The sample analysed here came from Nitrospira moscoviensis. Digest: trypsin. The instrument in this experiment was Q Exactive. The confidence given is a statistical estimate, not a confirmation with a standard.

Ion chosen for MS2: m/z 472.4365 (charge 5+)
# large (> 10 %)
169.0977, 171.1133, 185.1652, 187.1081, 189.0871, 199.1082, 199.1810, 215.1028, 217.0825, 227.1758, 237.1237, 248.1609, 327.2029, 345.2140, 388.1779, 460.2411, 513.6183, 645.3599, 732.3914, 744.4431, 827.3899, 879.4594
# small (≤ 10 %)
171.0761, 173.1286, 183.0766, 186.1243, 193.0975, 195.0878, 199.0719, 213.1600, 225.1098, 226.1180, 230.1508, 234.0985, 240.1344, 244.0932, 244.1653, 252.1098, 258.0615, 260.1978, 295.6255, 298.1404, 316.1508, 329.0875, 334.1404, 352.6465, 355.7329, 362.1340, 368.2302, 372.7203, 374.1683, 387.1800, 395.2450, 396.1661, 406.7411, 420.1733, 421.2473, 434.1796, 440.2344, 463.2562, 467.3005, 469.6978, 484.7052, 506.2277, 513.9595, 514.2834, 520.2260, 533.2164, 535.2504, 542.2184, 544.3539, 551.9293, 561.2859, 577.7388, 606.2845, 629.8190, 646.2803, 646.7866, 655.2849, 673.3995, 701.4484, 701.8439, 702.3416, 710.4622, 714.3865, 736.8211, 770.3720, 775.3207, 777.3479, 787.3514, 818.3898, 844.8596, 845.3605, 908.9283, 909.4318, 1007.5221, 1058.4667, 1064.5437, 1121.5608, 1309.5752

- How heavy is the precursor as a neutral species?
  2357.146 Da, where the mass equals 5 times (m/z − 1.00728).

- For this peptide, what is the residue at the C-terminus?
  It is lysine (K).

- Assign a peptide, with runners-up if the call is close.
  {"IIVDTYGGHGSHGGGAFSGKDPTK": 0.99}

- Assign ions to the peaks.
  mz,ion
171.11,int. PT-CO
185.17,int. IV-CO
186.12,int. GK
187.11,int. VD-CO
189.09,int. DT-CO
195.09,int. GH
199.07,int. DT-H2O
199.11,int. PT
199.18,a2
213.16,int. IV
215.10,int. VD
217.08,int. DT
227.18,b2
230.15,y2-H2O
248.16,y2
252.11,int. GGH
298.14,int. VDT-H2O
316.15,int. VDT
327.20,y3-H2O
345.21,y3
440.23,y8^2
460.24,y4
551.93,y18^3
561.29,y12^2
606.28,y19^3
629.82,y13^2
645.36,y6
701.84,y15^2
714.39,y7-H2O
732.39,y7
770.37,y16^2
818.39,y18-H2O^2
827.39,y18^2
879.46,y8
908.93,y19^2
909.43,y19^2 iso1
1007.52,y10
1064.54,y11
1121.56,y12